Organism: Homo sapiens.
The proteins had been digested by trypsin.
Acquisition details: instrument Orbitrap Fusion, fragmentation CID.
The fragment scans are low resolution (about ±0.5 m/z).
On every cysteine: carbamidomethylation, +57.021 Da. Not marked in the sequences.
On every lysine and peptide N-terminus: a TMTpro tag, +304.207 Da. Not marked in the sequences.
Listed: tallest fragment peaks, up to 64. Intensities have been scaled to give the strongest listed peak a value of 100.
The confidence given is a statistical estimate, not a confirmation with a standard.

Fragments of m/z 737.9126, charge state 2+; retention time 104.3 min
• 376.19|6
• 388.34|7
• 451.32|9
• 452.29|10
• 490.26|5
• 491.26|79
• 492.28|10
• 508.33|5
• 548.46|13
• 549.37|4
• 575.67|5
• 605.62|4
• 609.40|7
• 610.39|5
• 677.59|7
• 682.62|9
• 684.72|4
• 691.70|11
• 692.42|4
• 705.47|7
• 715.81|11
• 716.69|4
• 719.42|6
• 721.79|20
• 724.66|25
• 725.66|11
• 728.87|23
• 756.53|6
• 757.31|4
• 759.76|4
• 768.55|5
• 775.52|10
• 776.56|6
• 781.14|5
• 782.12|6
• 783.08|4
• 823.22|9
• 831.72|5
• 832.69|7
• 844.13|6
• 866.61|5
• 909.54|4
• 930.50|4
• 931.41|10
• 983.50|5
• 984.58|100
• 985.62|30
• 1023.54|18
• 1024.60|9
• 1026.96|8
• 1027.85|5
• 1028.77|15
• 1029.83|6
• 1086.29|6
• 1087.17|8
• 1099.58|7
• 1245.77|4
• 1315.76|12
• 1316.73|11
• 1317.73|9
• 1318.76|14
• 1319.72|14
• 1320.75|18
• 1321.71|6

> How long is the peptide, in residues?
Peptide length = 8 residues.

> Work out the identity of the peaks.
451.32 y1; 508.33 y2; 609.40 y3; 756.53 y4; 984.58 y6; 1099.58 y7; 376.19 b1; 491.26 b2; 719.42 b4; 866.61 b5; 490.26 y2-H2O; 728.87 prec-H2O++; 492.28 b2 13C; 985.62 y6 13C

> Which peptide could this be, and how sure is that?
ADPMFTGK, almost certain

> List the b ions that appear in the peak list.
b1, b2, b4 and b5.

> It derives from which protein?
G protein-regulated inducer of neurite outgrowth 1 (GPRIN1, Q7Z2K8), residues 177 to 184.